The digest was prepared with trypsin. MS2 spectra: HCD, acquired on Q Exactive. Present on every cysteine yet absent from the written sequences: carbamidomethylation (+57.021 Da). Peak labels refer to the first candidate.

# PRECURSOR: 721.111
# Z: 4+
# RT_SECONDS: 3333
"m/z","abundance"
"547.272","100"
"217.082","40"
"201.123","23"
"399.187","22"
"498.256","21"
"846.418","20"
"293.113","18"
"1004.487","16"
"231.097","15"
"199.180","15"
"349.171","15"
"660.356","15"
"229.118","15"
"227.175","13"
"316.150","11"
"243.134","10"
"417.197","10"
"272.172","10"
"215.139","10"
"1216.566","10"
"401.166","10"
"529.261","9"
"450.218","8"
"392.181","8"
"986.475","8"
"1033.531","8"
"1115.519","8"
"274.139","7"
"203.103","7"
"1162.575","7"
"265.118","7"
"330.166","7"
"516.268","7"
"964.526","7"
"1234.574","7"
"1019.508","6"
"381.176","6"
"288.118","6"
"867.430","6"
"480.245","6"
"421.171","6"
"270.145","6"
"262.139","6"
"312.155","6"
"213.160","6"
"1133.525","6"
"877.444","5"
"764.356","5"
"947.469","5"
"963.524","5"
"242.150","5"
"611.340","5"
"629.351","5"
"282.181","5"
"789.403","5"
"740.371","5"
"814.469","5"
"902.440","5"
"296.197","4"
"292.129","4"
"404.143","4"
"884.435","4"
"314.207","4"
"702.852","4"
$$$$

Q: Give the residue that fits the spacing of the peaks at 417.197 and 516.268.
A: The two peaks differ by 99.071; this matches valine (V), residue mass 99.068.

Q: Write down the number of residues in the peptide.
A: A total of 27 residues.

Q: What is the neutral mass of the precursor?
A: 2880.415 Da, calculated as (m/z − 1.00728) × 4.

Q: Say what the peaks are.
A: y2 at 262.139; y3 at 349.171; y4 at 450.218; y5 at 547.272; y5^2 at 274.139; y6 at 660.356; y7 at 789.403; y8 at 846.418; y9 at 947.469; y10 at 1004.487; y11 at 1133.525; y12 at 1234.574; b2 at 217.082; b3 at 316.150; b4 at 417.197; b5 at 516.268; b6 at 629.351; b9 at 902.440; y5-H2O at 529.261; y10-H2O at 986.475; y11-H2O at 1115.519; y12-H2O at 1216.566; b4-H2O at 399.187; b5-H2O at 498.256; b6-H2O at 611.340; b9-H2O at 884.435; int VT at 201.123; int TE-CO at 203.103; int VL at 213.160; int LT at 215.139; int EV at 229.118; int TE at 231.097; int LQ at 242.150; int LE at 243.134; int YE-CO at 265.118; int TEG at 288.118; int QY at 292.129; int YE at 293.113; int TVL-H2O at 296.197; int EVT-H2O at 312.155; int TVL at 314.207; int EVT at 330.166; int YEV at 392.181; int PTSD at 401.166; int QYE at 421.171

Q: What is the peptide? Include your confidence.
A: SEVTVLESGLQYEVLTEGTGEIPTSDK 0.99

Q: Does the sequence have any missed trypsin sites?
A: No site was missed.